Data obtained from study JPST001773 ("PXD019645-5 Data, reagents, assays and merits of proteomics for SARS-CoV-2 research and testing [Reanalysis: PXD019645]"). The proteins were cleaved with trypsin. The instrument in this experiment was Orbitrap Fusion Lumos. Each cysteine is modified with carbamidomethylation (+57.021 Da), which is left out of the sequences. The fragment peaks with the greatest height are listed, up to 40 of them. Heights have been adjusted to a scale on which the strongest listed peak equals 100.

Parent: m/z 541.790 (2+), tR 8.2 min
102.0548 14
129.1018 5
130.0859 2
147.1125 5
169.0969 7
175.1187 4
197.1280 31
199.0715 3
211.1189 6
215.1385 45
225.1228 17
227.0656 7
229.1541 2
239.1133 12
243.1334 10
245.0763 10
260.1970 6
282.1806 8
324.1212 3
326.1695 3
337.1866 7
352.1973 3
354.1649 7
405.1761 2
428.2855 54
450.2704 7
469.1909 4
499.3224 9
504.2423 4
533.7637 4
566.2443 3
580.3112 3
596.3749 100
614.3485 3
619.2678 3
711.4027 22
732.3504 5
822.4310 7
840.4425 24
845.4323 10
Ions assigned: 147.1125 [y1], 260.1970 [y2], 428.2855 [y4], 499.3224 [y5], 596.3749 [y6], 711.4027 [y7], 840.4425 [y8], 243.1334 [b2], 129.1018 [y1-H2O], 130.0859 [y1-NH3], 822.4310 [y8-H2O], 225.1228 [b2-H2O], 354.1649 [b3-H2O], 469.1909 [b4-H2O], 566.2443 [b5-H2O], 102.0548 [a1], 215.1385 [a2], 169.0969 [internal-PA], 227.0656 [internal-ED-H2O], 245.0763 [internal-ED], 282.1806 [internal-PAL], 337.1866 [internal-PAPA], 450.2704 [internal-PAPAL]
Candidate: ELEDPAPALK - high, 99%
Modifications: none; Monoisotopic mass: 1081.5655 Da; Intensity explained: 79%; Bonds covered: 7 of 9; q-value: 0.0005; Neutral mass: 1081.565 Da; Order not fixed by the main ion series: E1-L2, P7-A8